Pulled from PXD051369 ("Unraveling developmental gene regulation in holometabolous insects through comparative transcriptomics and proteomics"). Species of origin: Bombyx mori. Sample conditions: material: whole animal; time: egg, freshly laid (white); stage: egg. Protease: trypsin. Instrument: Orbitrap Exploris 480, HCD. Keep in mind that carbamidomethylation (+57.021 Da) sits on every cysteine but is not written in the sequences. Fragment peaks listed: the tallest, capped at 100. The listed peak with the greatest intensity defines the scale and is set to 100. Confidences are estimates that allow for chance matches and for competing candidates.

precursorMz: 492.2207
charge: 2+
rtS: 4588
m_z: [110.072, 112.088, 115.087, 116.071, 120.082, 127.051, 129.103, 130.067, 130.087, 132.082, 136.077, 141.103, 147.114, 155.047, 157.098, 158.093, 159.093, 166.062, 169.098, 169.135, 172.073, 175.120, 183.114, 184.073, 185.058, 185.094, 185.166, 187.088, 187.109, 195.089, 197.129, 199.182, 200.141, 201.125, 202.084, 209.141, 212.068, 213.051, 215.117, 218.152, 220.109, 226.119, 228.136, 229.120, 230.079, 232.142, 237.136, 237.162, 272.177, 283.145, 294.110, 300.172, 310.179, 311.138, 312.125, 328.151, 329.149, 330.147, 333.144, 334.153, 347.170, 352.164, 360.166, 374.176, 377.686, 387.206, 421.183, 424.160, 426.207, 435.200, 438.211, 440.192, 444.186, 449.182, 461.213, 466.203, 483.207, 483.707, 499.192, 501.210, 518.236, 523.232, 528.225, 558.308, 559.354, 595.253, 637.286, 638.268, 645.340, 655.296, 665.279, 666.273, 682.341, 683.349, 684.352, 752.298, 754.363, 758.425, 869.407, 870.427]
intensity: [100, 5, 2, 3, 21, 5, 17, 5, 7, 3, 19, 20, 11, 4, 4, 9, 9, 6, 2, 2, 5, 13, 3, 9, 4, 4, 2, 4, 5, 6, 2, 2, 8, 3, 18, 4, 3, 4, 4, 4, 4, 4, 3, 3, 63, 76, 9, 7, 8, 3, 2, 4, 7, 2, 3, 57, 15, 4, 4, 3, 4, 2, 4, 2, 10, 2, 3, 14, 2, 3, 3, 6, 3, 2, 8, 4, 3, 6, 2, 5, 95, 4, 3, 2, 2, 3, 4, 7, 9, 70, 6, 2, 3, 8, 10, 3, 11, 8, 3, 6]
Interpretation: NDVHGNDGR
Confidence: high, 99%
Other contenders: -
PTMs: none
Formula: C37H58N16O16
Calculated monoisotopic mass: 982.4217 Da
Intensity explained: 67%
Cleavages seen: 8 of 8
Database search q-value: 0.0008
Observed mass: 982.427 Da
Residues the ladder does not order: none
Peaks accounted for:
110.072,imm(H)
112.088,imm(R-NH3)
158.093,y(1)-NH3
172.073,GN internal
175.120,y(1)
195.089,HG internal
202.084,a(2)
209.141,VH-CO internal
212.068,b(2)-H2O
213.051,b(2)-NH3
215.117,y(2)-NH3
230.079,b(2)
232.142,y(2)
237.136,VH internal
311.138,b(3)-H2O
312.125,b(3)-NH3
328.151,y(6)^2
329.149,b(3)
330.147,y(3)-NH3
347.170,y(3)
352.164,DVH internal
377.686,y(7)^2
424.160,HGND internal
435.200,y(8)^2
438.211,a(4)
444.186,y(4)-NH3
449.182,b(4)-NH3
461.213,y(4)
466.203,b(4)
483.707,precursor-NH3^2
501.210,y(5)-NH3
518.236,y(5)
523.232,b(5)
637.286,y(6)-H2O
638.268,y(6)-NH3
655.296,y(6)
752.298,b(7)
754.363,y(7)